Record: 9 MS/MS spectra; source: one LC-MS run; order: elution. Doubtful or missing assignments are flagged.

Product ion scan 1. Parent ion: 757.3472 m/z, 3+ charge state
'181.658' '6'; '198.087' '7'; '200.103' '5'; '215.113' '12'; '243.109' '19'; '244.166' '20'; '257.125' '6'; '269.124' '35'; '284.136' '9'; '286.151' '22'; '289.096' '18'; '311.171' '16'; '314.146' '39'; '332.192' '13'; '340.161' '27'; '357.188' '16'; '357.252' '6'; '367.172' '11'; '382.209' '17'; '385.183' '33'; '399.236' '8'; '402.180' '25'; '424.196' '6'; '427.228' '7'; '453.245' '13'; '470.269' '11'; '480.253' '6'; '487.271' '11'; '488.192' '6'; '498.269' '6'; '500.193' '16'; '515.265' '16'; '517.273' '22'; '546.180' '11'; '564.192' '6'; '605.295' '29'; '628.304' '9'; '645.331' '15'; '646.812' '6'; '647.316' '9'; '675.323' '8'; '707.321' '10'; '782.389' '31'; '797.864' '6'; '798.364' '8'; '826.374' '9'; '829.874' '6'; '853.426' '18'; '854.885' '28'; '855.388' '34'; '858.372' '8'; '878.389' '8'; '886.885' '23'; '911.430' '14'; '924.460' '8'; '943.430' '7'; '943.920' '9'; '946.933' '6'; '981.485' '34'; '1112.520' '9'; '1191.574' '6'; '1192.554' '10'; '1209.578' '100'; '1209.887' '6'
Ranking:
#1 AGGGAALGGGGMGM[Oxidation]PMGAAHQGQGGAK (80%)
#2 AGGGAALGGGGM[Oxidation]GMPMGAAHQGQGGAK (15%)
Taxon: Mycobacterium tuberculosis
Peak identities for the first candidate:
'181.658' '6' = ?; '198.087' '7' = ?; '200.103' '5' = int(GAA); '215.113' '12' = a4; '243.109' '19' = b4; '244.166' '20' = ?; '257.125' '6' = int(GGAA); '269.124' '35' = ?; '284.136' '9' = ?; '286.151' '22' = a5; '289.096' '18' = ?; '311.171' '16' = ?; '314.146' '39' = b5; '332.192' '13' = y4; '340.161' '27' = ?; '357.188' '16' = a6; '357.252' '6' = ?; '367.172' '11' = b6-H2O; '382.209' '17' = ?; '385.183' '33' = b6; '399.236' '8' = ?; '402.180' '25' = ?; '424.196' '6' = ?; '427.228' '7' = ?; '453.245' '13' = ?; '470.269' '11' = a7; '480.253' '6' = b7-H2O; '487.271' '11' = ?; '488.192' '6' = ?; '498.269' '6' = b7; '500.193' '16' = ?; '515.265' '16' = ?; '517.273' '22' = y6; '546.180' '11' = ?; '564.192' '6' = ?; '605.295' '29' = y13++; '628.304' '9' = y7-NH3; '645.331' '15' = y7; '646.812' '6' = ?; '647.316' '9' = ?; '675.323' '8' = y15-CH4SO++; '707.321' '10' = y15++; '782.389' '31' = y8; '797.864' '6' = ?; '798.364' '8' = ?; '826.374' '9' = y19-CH4SO++; '829.874' '6' = ?; '853.426' '18' = y9; '854.885' '28' = y20-CH4SO++; '855.388' '34' = y20-CH4SO++ M+1; '858.372' '8' = y19++; '878.389' '8' = ?; '886.885' '23' = y20++; '911.430' '14' = y21-CH4SO++; '924.460' '8' = y10; '943.430' '7' = y21++; '943.920' '9' = ?; '946.933' '6' = ?; '981.485' '34' = y11; '1112.520' '9' = y12; '1191.574' '6' = ?; '1192.554' '10' = y13-NH3; '1209.578' '100' = y13; '1209.887' '6' = ?

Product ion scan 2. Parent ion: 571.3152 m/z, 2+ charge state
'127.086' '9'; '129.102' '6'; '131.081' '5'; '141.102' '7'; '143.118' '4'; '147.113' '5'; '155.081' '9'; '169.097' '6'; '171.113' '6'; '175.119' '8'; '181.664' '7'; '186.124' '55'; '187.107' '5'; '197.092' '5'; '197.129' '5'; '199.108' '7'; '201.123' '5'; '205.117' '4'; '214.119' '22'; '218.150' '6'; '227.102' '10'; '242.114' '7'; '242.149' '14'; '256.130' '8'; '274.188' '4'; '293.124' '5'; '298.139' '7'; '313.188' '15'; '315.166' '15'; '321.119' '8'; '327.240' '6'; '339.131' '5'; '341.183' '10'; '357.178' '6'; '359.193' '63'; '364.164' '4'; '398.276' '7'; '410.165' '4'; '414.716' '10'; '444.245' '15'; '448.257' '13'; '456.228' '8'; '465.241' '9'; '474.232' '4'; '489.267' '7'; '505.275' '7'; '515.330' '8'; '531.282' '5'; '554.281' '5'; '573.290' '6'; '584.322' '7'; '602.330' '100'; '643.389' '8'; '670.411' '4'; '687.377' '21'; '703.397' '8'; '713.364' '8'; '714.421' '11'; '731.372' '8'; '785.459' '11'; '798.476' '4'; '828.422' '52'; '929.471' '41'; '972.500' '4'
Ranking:
#1 SANAQIIPEAK (90%)
Calculated mass: 1140.6139 Da
Precursor error: +1.7 ppm
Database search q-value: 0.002
Taxon: Mycobacterium tuberculosis
Peak identities:
'127.086' '9' = ?; '129.102' '6' = y1-H2O; '131.081' '5' = a2; '141.102' '7' = ?; '143.118' '4' = ?; '147.113' '5' = y1; '155.081' '9' = ?; '169.097' '6' = ?; '171.113' '6' = ?; '175.119' '8' = ?; '181.664' '7' = ?; '186.124' '55' = ?; '187.107' '5' = ?; '197.092' '5' = ?; '197.129' '5' = ?; '199.108' '7' = ?; '201.123' '5' = y2-NH3; '205.117' '4' = ?; '214.119' '22' = ?; '218.150' '6' = y2; '227.102' '10' = ?; '242.114' '7' = ?; '242.149' '14' = ?; '256.130' '8' = ?; '274.188' '4' = ?; '293.124' '5' = ?; '298.139' '7' = ?; '313.188' '15' = ?; '315.166' '15' = ?; '321.119' '8' = ?; '327.240' '6' = ?; '339.131' '5' = ?; '341.183' '10' = ?; '357.178' '6' = ?; '359.193' '63' = ?; '364.164' '4' = ?; '398.276' '7' = ?; '410.165' '4' = ?; '414.716' '10' = ?; '444.245' '15' = y4; '448.257' '13' = ?; '456.228' '8' = ?; '465.241' '9' = ?; '474.232' '4' = ?; '489.267' '7' = ?; '505.275' '7' = ?; '515.330' '8' = ?; '531.282' '5' = ?; '554.281' '5' = ?; '573.290' '6' = ?; '584.322' '7' = ?; '602.330' '100' = ?; '643.389' '8' = ?; '670.411' '4' = y6; '687.377' '21' = ?; '703.397' '8' = ?; '713.364' '8' = ?; '714.421' '11' = ?; '731.372' '8' = ?; '785.459' '11' = ?; '798.476' '4' = y7; '828.422' '52' = ?; '929.471' '41' = ?; '972.500' '4' = ?
Likely interfering peptide: NVTPEPGPGFK [z=2] - b2 214.119, b3 315.166, y4 448.257, y5 505.275, y6 602.330, y7 731.372, y8 828.422, y9 929.471

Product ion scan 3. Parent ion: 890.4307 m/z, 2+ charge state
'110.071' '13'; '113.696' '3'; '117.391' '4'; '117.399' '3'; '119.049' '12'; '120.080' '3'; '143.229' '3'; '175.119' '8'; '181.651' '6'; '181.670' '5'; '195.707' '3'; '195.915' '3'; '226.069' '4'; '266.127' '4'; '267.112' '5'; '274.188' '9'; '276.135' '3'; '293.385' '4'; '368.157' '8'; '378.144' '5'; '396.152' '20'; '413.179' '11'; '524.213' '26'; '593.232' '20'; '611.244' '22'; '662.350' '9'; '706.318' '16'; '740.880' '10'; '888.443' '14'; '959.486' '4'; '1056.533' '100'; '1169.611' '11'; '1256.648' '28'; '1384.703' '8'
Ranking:
#1 [Acetyl]-SEHQSLPAPEASTEVR (99%)
Calculated mass: 1778.8435 Da
Precursor error: +1.9 ppm
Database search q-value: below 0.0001
Taxon: Mycobacterium tuberculosis
Peak identities:
'110.071' '13' = imm(H); '113.696' '3' = ?; '117.391' '4' = ?; '117.399' '3' = ?; '119.049' '12' = ?; '120.080' '3' = ?; '143.229' '3' = ?; '175.119' '8' = y1; '181.651' '6' = ?; '181.670' '5' = ?; '195.707' '3' = ?; '195.915' '3' = ?; '226.069' '4' = ?; '266.127' '4' = int(HQ); '267.112' '5' = ?; '274.188' '9' = y2; '276.135' '3' = ?; '293.385' '4' = ?; '368.157' '8' = a3; '378.144' '5' = b3-H2O; '396.152' '20' = b3; '413.179' '11' = ?; '524.213' '26' = b4; '593.232' '20' = b5-H2O; '611.244' '22' = b5; '662.350' '9' = y6; '706.318' '16' = b6-H2O; '740.880' '10' = ?; '888.443' '14' = y8; '959.486' '4' = y9; '1056.533' '100' = y10; '1169.611' '11' = y11; '1256.648' '28' = y12; '1384.703' '8' = y13

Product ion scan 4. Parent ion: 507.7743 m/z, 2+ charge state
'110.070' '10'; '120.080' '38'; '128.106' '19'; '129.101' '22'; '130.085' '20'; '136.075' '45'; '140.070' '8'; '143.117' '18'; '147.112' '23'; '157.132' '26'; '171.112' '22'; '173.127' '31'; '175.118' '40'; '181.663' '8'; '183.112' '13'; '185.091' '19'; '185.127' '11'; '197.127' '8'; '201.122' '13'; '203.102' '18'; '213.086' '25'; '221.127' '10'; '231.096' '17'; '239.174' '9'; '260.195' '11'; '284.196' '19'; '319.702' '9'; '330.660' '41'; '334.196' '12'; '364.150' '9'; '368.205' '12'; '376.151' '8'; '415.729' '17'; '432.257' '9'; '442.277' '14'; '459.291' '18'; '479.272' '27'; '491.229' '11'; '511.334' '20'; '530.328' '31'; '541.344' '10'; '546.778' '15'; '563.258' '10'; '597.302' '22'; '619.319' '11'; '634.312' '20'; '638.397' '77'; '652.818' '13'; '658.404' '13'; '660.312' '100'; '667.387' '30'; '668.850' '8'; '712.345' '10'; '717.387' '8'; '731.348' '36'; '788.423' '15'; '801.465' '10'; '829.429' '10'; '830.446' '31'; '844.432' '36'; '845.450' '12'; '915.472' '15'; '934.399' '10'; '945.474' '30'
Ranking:
#1 VALAPLC[Carbamidomethyl]DR (99%)
Calculated mass: 1013.5328 Da
Precursor error: +1.2 ppm
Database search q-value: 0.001
Taxon: Mycobacterium tuberculosis
Peak identities:
'110.070' '10' = ?; '120.080' '38' = ?; '128.106' '19' = ?; '129.101' '22' = ?; '130.085' '20' = ?; '136.075' '45' = ?; '140.070' '8' = ?; '143.117' '18' = a2; '147.112' '23' = ?; '157.132' '26' = ?; '171.112' '22' = b2; '173.127' '31' = ?; '175.118' '40' = y1; '181.663' '8' = ?; '183.112' '13' = ?; '185.091' '19' = ?; '185.127' '11' = ?; '197.127' '8' = ?; '201.122' '13' = ?; '203.102' '18' = ?; '213.086' '25' = ?; '221.127' '10' = ?; '231.096' '17' = ?; '239.174' '9' = ?; '260.195' '11' = ?; '284.196' '19' = b3; '319.702' '9' = ?; '330.660' '41' = y5++; '334.196' '12' = ?; '364.150' '9' = ?; '368.205' '12' = ?; '376.151' '8' = ?; '415.729' '17' = ?; '432.257' '9' = ?; '442.277' '14' = ?; '459.291' '18' = ?; '479.272' '27' = ?; '491.229' '11' = ?; '511.334' '20' = ?; '530.328' '31' = ?; '541.344' '10' = ?; '546.778' '15' = ?; '563.258' '10' = y4; '597.302' '22' = ?; '619.319' '11' = ?; '634.312' '20' = ?; '638.397' '77' = ?; '652.818' '13' = ?; '658.404' '13' = ?; '660.312' '100' = y5; '667.387' '30' = ?; '668.850' '8' = ?; '712.345' '10' = ?; '717.387' '8' = ?; '731.348' '36' = y6; '788.423' '15' = ?; '801.465' '10' = ?; '829.429' '10' = ?; '830.446' '31' = ?; '844.432' '36' = y7; '845.450' '12' = ?; '915.472' '15' = y8; '934.399' '10' = ?; '945.474' '30' = ?
Likely interfering peptide: VTETFDYHAAGAIK [z=3] - y1 147.112, b2 201.122, y2 260.195, y5 459.291, y6 530.328, y7 667.387, y8 830.446, y9 945.474

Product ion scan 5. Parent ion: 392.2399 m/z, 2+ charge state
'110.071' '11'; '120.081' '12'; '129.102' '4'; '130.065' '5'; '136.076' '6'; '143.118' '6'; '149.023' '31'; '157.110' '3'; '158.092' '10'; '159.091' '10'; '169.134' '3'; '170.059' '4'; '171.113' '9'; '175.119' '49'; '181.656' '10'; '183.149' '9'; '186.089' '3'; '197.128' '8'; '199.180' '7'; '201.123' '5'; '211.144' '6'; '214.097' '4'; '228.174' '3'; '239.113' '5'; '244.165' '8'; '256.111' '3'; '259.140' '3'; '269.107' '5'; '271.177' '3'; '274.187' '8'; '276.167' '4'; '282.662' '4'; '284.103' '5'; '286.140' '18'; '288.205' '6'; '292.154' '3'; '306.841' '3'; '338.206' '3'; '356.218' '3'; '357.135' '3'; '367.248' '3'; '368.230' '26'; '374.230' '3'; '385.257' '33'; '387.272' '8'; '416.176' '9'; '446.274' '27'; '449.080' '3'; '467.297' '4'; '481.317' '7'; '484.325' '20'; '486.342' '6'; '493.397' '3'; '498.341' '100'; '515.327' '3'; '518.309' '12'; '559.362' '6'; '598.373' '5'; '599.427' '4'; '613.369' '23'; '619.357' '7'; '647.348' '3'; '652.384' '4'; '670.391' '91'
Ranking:
#1 IGDLPIR (99%)
Calculated mass: 782.4650 Da
Precursor error: +0.3 ppm
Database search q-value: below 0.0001
Taxon: Mycobacterium tuberculosis
Peak identities:
'110.071' '11' = ?; '120.081' '12' = ?; '129.102' '4' = ?; '130.065' '5' = ?; '136.076' '6' = ?; '143.118' '6' = a2; '149.023' '31' = ?; '157.110' '3' = y1-H2O; '158.092' '10' = y1-NH3; '159.091' '10' = ?; '169.134' '3' = ?; '170.059' '4' = ?; '171.113' '9' = b2; '175.119' '49' = y1; '181.656' '10' = ?; '183.149' '9' = int(LP-CO); '186.089' '3' = ?; '197.128' '8' = ?; '199.180' '7' = ?; '201.123' '5' = ?; '211.144' '6' = int(LP); '214.097' '4' = ?; '228.174' '3' = ?; '239.113' '5' = ?; '244.165' '8' = ?; '256.111' '3' = ?; '259.140' '3' = ?; '269.107' '5' = ?; '271.177' '3' = y2-NH3; '274.187' '8' = ?; '276.167' '4' = ?; '282.662' '4' = ?; '284.103' '5' = ?; '286.140' '18' = b3; '288.205' '6' = y2; '292.154' '3' = ?; '306.841' '3' = ?; '338.206' '3' = ?; '356.218' '3' = ?; '357.135' '3' = ?; '367.248' '3' = y3-H2O; '368.230' '26' = y3-NH3; '374.230' '3' = ?; '385.257' '33' = y3; '387.272' '8' = ?; '416.176' '9' = ?; '446.274' '27' = ?; '449.080' '3' = ?; '467.297' '4' = ?; '481.317' '7' = y4-NH3; '484.325' '20' = ?; '486.342' '6' = ?; '493.397' '3' = ?; '498.341' '100' = y4; '515.327' '3' = ?; '518.309' '12' = ?; '559.362' '6' = ?; '598.373' '5' = ?; '599.427' '4' = ?; '613.369' '23' = y5; '619.357' '7' = ?; '647.348' '3' = ?; '652.384' '4' = y6-H2O; '670.391' '91' = y6

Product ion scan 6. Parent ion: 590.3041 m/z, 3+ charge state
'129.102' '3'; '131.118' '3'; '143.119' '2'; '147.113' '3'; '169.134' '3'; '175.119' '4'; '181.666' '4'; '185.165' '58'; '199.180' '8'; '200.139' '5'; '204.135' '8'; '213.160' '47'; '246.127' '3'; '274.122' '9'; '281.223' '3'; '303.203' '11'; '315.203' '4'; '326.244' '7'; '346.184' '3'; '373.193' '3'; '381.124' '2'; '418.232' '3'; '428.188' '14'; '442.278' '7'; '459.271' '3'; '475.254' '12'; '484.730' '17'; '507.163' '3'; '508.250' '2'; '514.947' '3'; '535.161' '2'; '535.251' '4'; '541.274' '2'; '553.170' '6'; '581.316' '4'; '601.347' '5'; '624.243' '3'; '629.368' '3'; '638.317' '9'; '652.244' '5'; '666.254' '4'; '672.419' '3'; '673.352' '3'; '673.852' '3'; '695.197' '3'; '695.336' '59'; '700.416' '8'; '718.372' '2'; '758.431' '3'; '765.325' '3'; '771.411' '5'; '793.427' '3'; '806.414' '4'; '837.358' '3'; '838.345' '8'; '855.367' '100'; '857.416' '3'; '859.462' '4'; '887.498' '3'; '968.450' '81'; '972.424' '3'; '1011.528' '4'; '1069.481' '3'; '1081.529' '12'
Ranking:
#1 TRPVFVPDADNDPVAR (90%)
Calculated mass: 1767.8904 Da
Precursor error: +0.0 ppm
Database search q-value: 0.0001
Taxon: Mycobacterium tuberculosis
Peak identities:
'129.102' '3' = ?; '131.118' '3' = ?; '143.119' '2' = ?; '147.113' '3' = ?; '169.134' '3' = ?; '175.119' '4' = y1; '181.666' '4' = ?; '185.165' '58' = ?; '199.180' '8' = ?; '200.139' '5' = ?; '204.135' '8' = ?; '213.160' '47' = ?; '246.127' '3' = ?; '274.122' '9' = ?; '281.223' '3' = ?; '303.203' '11' = ?; '315.203' '4' = ?; '326.244' '7' = ?; '346.184' '3' = ?; '373.193' '3' = ?; '381.124' '2' = ?; '418.232' '3' = ?; '428.188' '14' = ?; '442.278' '7' = y4; '459.271' '3' = ?; '475.254' '12' = ?; '484.730' '17' = ?; '507.163' '3' = ?; '508.250' '2' = ?; '514.947' '3' = ?; '535.161' '2' = ?; '535.251' '4' = y10++; '541.274' '2' = b10-NH3++; '553.170' '6' = ?; '581.316' '4' = ?; '601.347' '5' = b5; '624.243' '3' = ?; '629.368' '3' = ?; '638.317' '9' = ?; '652.244' '5' = ?; '666.254' '4' = ?; '672.419' '3' = a6; '673.352' '3' = ?; '673.852' '3' = ?; '695.197' '3' = ?; '695.336' '59' = ?; '700.416' '8' = b6; '718.372' '2' = ?; '758.431' '3' = ?; '765.325' '3' = ?; '771.411' '5' = ?; '793.427' '3' = ?; '806.414' '4' = ?; '837.358' '3' = ?; '838.345' '8' = ?; '855.367' '100' = ?; '857.416' '3' = y8; '859.462' '4' = ?; '887.498' '3' = ?; '968.450' '81' = ?; '972.424' '3' = ?; '1011.528' '4' = ?; '1069.481' '3' = y10; '1081.529' '12' = b10-NH3
Likely interfering peptide: VLIC[Carbamidomethyl]GYGDVGK [z=2] - y1 147.113, y2 204.135, b2 213.160, y3 303.203, b3 326.244, y4 418.232, y5 475.254, y6 638.317, y7 695.336, y8 855.367, y9 968.450

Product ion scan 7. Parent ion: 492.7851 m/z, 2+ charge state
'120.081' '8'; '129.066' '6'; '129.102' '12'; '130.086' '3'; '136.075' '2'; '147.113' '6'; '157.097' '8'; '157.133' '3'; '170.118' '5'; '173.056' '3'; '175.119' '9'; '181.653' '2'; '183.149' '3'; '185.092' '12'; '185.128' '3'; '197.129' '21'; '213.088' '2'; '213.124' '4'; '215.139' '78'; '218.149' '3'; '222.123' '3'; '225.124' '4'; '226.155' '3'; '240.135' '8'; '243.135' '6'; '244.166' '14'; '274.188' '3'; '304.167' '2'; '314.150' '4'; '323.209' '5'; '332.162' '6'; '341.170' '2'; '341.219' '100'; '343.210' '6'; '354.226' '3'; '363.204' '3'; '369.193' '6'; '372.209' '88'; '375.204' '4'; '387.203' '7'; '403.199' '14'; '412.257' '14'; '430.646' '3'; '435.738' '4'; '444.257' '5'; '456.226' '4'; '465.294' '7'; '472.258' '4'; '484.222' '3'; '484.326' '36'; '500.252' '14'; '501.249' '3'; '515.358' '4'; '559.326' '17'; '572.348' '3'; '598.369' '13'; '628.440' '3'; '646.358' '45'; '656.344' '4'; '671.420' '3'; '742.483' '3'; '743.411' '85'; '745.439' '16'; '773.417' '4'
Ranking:
#1 [Gln->pyro-Glu]-QKFNPLVR (90%)
Calculated mass: 983.5553 Da
Precursor error: +0.4 ppm
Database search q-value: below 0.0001
Taxon: Mycobacterium tuberculosis
Peak identities:
'120.081' '8' = imm(F); '129.066' '6' = ?; '129.102' '12' = ?; '130.086' '3' = ?; '136.075' '2' = ?; '147.113' '6' = ?; '157.097' '8' = ?; '157.133' '3' = ?; '170.118' '5' = ?; '173.056' '3' = ?; '175.119' '9' = y1; '181.653' '2' = ?; '183.149' '3' = ?; '185.092' '12' = ?; '185.128' '3' = ?; '197.129' '21' = ?; '213.088' '2' = ?; '213.124' '4' = ?; '215.139' '78' = ?; '218.149' '3' = ?; '222.123' '3' = b2-H2O; '225.124' '4' = ?; '226.155' '3' = ?; '240.135' '8' = b2; '243.135' '6' = ?; '244.166' '14' = ?; '274.188' '3' = y2; '304.167' '2' = ?; '314.150' '4' = ?; '323.209' '5' = ?; '332.162' '6' = ?; '341.170' '2' = ?; '341.219' '100' = ?; '343.210' '6' = ?; '354.226' '3' = ?; '363.204' '3' = ?; '369.193' '6' = b3-H2O; '372.209' '88' = ?; '375.204' '4' = ?; '387.203' '7' = b3; '403.199' '14' = ?; '412.257' '14' = ?; '430.646' '3' = ?; '435.738' '4' = ?; '444.257' '5' = ?; '456.226' '4' = ?; '465.294' '7' = ?; '472.258' '4' = ?; '484.222' '3' = b4-NH3; '484.326' '36' = y4; '500.252' '14' = ?; '501.249' '3' = b4; '515.358' '4' = ?; '559.326' '17' = ?; '572.348' '3' = ?; '598.369' '13' = y5; '628.440' '3' = ?; '646.358' '45' = ?; '656.344' '4' = ?; '671.420' '3' = ?; '742.483' '3' = ?; '743.411' '85' = ?; '745.439' '16' = y6; '773.417' '4' = ?
Likely interfering peptide: EIPSFAPPK [z=2] - y1 147.113, b2 243.135, y2 244.166, y3 341.219, y4 412.257, y5 559.326, y6 646.358, y7 743.411

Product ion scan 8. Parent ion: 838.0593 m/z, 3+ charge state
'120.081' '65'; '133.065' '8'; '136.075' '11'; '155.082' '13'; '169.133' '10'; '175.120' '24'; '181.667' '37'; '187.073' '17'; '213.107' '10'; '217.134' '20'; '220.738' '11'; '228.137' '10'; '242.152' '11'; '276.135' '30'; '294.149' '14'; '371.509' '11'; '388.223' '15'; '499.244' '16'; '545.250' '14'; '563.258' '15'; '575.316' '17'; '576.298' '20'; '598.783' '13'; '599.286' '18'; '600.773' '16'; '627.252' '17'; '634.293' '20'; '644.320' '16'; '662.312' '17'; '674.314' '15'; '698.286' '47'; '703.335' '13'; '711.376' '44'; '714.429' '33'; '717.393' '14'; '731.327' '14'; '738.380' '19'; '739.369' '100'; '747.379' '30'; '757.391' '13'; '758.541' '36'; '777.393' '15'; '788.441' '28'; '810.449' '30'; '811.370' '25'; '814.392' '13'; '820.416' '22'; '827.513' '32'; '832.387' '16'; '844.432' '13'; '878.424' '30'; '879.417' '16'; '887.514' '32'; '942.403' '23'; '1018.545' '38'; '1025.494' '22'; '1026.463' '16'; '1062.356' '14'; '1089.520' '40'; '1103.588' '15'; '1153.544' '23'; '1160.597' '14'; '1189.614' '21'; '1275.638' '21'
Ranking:
#1 QFGESISTFQAVQFMLADM[Oxidation]AM[Oxidation]K (90%)
Calculated mass: 2511.1484 Da
Precursor error: +3.0 ppm
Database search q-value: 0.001
Taxon: Mycobacterium tuberculosis
Peak identities:
'120.081' '65' = imm(F); '133.065' '8' = ?; '136.075' '11' = ?; '155.082' '13' = ?; '169.133' '10' = ?; '175.120' '24' = ?; '181.667' '37' = ?; '187.073' '17' = ?; '213.107' '10' = ?; '217.134' '20' = ?; '220.738' '11' = ?; '228.137' '10' = ?; '242.152' '11' = ?; '276.135' '30' = b2; '294.149' '14' = y2; '371.509' '11' = ?; '388.223' '15' = ?; '499.244' '16' = ?; '545.250' '14' = y9++; '563.258' '15' = ?; '575.316' '17' = ?; '576.298' '20' = ?; '598.783' '13' = ?; '599.286' '18' = ?; '600.773' '16' = ?; '627.252' '17' = y5; '634.293' '20' = ?; '644.320' '16' = ?; '662.312' '17' = b6; '674.314' '15' = ?; '698.286' '47' = y6; '703.335' '13' = ?; '711.376' '44' = ?; '714.429' '33' = ?; '717.393' '14' = ?; '731.327' '14' = b7-H2O; '738.380' '19' = ?; '739.369' '100' = ?; '747.379' '30' = ?; '757.391' '13' = ?; '758.541' '36' = ?; '777.393' '15' = ?; '788.441' '28' = ?; '810.449' '30' = ?; '811.370' '25' = y7; '814.392' '13' = ?; '820.416' '22' = ?; '827.513' '32' = ?; '832.387' '16' = precursor-NH3+++; '844.432' '13' = ?; '878.424' '30' = ?; '879.417' '16' = ?; '887.514' '32' = ?; '942.403' '23' = y8; '1018.545' '38' = ?; '1025.494' '22' = ?; '1026.463' '16' = ?; '1062.356' '14' = ?; '1089.520' '40' = ?; '1103.588' '15' = ?; '1153.544' '23' = y10-CH4SO; '1160.597' '14' = ?; '1189.614' '21' = ?; '1275.638' '21' = ?

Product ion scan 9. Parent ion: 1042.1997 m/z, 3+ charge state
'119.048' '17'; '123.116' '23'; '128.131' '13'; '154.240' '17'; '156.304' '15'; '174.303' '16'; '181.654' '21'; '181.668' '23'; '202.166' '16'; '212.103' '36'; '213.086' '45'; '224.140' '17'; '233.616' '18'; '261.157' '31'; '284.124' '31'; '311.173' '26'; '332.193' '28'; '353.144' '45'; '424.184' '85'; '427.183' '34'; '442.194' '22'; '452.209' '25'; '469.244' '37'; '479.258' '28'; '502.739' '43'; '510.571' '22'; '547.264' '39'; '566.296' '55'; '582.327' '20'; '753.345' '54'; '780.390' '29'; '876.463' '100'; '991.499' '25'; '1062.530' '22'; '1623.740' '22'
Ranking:
#1 DPASAPDVPTAAQLTSLLNSLADPNVSFANK (90%)
Calculated mass: 3123.5724 Da
Precursor error: +1.6 ppm
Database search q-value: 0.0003
Taxon: Mycobacterium tuberculosis
Peak identities:
'119.048' '17' = ?; '123.116' '23' = ?; '128.131' '13' = ?; '154.240' '17' = ?; '156.304' '15' = ?; '174.303' '16' = ?; '181.654' '21' = ?; '181.668' '23' = ?; '202.166' '16' = ?; '212.103' '36' = int(PN); '213.086' '45' = b2; '224.140' '17' = ?; '233.616' '18' = ?; '261.157' '31' = y2; '284.124' '31' = b3; '311.173' '26' = int(PNV); '332.193' '28' = y3; '353.144' '45' = b4-H2O; '424.184' '85' = b5-H2O; '427.183' '34' = ?; '442.194' '22' = b5; '452.209' '25' = ?; '469.244' '37' = int(PTAAQ); '479.258' '28' = y4; '502.739' '43' = ?; '510.571' '22' = ?; '547.264' '39' = ?; '566.296' '55' = y5; '582.327' '20' = int(PTAAQL); '753.345' '54' = b8; '780.390' '29' = ?; '876.463' '100' = y8; '991.499' '25' = y9; '1062.530' '22' = y10; '1623.740' '22' = ?

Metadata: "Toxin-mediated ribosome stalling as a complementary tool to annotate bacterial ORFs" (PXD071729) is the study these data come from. Sample from Mycobacterium tuberculosis H37Rv. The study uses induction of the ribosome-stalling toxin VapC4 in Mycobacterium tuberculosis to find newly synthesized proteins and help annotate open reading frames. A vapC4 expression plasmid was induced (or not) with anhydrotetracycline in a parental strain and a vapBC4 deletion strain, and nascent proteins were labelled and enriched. Protease: trypsin. MS instrument: Orbitrap Eclipse.